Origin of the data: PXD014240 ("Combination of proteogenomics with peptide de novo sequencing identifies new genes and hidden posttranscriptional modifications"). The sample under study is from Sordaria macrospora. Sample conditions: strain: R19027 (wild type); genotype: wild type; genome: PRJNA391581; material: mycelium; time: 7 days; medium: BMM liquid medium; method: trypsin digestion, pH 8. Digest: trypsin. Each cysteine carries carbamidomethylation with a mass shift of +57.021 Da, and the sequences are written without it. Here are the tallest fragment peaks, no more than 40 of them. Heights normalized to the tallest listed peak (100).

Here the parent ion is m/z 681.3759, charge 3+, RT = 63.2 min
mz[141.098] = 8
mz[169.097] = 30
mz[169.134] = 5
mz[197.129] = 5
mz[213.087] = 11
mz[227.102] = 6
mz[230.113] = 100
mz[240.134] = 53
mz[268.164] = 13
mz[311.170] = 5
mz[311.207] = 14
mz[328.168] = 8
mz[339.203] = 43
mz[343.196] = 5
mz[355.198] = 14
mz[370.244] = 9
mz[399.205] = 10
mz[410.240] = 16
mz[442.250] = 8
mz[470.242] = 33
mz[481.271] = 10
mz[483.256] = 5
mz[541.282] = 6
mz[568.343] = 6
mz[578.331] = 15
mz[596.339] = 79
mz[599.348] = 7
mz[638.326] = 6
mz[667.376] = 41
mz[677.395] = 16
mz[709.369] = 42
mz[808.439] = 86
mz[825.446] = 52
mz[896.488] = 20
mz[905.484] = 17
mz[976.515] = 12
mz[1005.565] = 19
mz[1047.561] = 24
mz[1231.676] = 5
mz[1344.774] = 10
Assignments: 230.113 = y2+ | 808.439 = b9+ | 596.339 = int(PEKGAL) | 240.134 = int(AAP) | 825.446 = y8+ | 339.203 = int(PVAA) | 709.369 = b8+ | 667.376 = y14++ | 470.242 = b5+ | 169.097 = int(AP) | 1047.561 = b12+ | 896.488 = y9+ | 905.484 = b10+ | 410.240 = int(PAAVA) | 355.198 = int(PEK) | 268.164 = int(PVA) | 213.087 = y2-NH3+ | 399.205 = b4+ | 370.244 = int(KGAL) | 328.168 = b3+ | 442.250 = a5+ | 599.348 = y6+ | 638.326 = b7+ | 227.102 = int(PE) | 197.129 = int(PV) | 483.256 = int(PEKGA) | 343.196 = y3+ | 311.170 = int(AAPA) | 169.134 = int(PV-CO)
Candidates:
- MPVAAPAAVPAAVAPEKGALPN | 0.99
Mods: none
Formula: C92H152N24O26S
Monoisotopic mass: 2041.1030 Da
Error: +1.4 ppm
Explained intensity: 86%
Backbone bonds with an ion: 13 of 21
From protein: PH domain-containing protein (SMACR_06313, A0A8S9A2Y7)
Observed mass: 2041.106 Da
Order not shown by the fragments: M1-V3, P6-A7, P15-E16, K17-A19, P21-N22